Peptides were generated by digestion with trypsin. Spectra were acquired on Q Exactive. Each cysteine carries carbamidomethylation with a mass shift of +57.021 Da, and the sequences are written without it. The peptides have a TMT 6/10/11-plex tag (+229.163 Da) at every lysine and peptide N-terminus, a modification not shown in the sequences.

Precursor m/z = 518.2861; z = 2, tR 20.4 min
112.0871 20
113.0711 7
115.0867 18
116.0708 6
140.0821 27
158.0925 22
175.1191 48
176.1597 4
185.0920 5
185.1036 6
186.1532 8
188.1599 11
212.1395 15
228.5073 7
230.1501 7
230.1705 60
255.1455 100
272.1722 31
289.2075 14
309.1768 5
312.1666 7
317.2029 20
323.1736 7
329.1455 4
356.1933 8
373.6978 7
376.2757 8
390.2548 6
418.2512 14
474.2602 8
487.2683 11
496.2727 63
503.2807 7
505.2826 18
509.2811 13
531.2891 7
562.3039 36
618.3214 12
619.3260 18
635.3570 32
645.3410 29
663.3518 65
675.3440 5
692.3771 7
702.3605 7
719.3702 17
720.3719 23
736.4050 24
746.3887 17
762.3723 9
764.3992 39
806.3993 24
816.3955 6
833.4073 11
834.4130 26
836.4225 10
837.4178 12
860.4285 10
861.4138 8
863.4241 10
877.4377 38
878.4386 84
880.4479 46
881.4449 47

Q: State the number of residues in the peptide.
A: Residues: 8.

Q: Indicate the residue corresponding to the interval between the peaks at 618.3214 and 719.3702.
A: A gap of 101.0488 fits threonine (T), residue mass 101.0477.

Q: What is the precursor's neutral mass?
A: It comes to 1034.558 Da, via (m/z − 1.00728) × 2.

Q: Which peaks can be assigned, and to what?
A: y1 at 175.1191 | y2 at 272.1722 | y5 at 531.2891 | y6 at 618.3214 | y7 at 719.3702 | b1 at 317.2029 | b2 at 418.2512 | b3 at 505.2826 | b4 at 562.3039 | b5 at 663.3518 | b6 at 764.3992 | y1-17 at 158.0925 | y2-17 at 255.1455 | y3-17 at 356.1933 | b3-18 at 487.2683 | b5-18 at 645.3410 | b6-18 at 746.3887 | a1 at 289.2075 | a2 at 390.2548 | a5 at 635.3570 | a6 at 736.4050 | p-18^2 at 509.2811 | imm R-17 at 112.0871 | cleaved tag at 230.1705

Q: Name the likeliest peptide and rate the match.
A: STSGTTPR
Conf.: 0.99

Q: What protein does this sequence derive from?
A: Pyruvate kinase 1 (CDC19, P00549), residues 402 to 409.

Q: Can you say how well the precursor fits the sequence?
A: The deviation from the calculated m/z of 518.2852 is +1.7 ppm.